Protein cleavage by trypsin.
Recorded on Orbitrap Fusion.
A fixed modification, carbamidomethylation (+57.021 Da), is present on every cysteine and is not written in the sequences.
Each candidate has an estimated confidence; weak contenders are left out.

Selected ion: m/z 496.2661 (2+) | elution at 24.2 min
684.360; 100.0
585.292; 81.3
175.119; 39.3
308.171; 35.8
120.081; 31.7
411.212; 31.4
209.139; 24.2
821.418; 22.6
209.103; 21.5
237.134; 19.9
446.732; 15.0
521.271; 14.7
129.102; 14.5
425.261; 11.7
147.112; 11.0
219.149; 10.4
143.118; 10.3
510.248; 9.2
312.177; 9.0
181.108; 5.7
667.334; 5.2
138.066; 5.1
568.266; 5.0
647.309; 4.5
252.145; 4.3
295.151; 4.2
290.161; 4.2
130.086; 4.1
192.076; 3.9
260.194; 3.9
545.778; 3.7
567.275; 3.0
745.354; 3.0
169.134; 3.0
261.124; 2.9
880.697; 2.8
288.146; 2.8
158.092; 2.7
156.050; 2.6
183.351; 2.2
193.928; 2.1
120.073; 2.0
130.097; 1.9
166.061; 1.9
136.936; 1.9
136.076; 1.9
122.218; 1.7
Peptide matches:
* VAHVCLHR - 0.99
Modified residues: only the fixed ones
Error: -0.5 ppm
Observed mass: 990.518 Da
Explained peaks:
  143.118 a2
  158.092 y1-NH3
  175.119 y1
  181.108 int AH-CO
  209.103 int AH
  209.139 int HV-CO
  237.134 int HV
  290.161 b3-H2O
  295.151 y2-NH3
  308.171 b3
  312.177 y2
  411.212 y6++
  425.261 y3
  446.732 y7++
  510.248 int HVCL
  567.275 b5
  568.266 y4-NH3
  585.292 y4
  667.334 y5-NH3
  684.360 y5
  821.418 y6